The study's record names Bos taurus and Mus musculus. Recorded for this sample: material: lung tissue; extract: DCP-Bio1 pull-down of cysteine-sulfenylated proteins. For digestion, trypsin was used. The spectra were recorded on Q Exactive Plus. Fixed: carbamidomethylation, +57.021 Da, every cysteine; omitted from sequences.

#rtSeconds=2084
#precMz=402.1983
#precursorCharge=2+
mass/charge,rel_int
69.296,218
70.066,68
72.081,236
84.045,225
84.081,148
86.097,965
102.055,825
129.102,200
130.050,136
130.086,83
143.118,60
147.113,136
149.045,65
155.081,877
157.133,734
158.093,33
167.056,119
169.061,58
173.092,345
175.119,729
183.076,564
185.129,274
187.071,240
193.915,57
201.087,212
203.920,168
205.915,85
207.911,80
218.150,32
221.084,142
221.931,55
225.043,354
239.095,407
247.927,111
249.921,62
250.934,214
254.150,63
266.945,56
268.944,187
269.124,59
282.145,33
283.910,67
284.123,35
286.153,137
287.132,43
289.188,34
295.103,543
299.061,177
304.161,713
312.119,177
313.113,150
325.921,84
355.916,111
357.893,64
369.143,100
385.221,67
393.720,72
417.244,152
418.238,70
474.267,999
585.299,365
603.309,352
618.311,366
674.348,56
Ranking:
1. EAEGLER, near certain
PTMs: none
Mass error: -0.1 ppm
Explained intensity: 50%
Backbone bonds with an ion: 6 of 6
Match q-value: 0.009
Source protein: Laminin subunit beta-3 (Lamb3, Q61087)
Protein's organism: Mus musculus
Order not fixed by the main ion series: none
What each peak is: 84.045 Imm-E-H2O, 86.097 Imm-L/I, 102.055 a1, 158.093 y1-NH3, 169.061 int. EG-H2O, 173.092 a2, 175.119 y1, 183.076 b2-H2O, 187.071 int. EG, 201.087 b2, 286.153 y2-H2O, 287.132 y2-NH3, 304.161 y2, 312.119 b3-H2O, 369.143 b4-H2O, 417.244 y3, 474.267 y4, 585.299 y5-H2O, 603.309 y5, 674.348 y6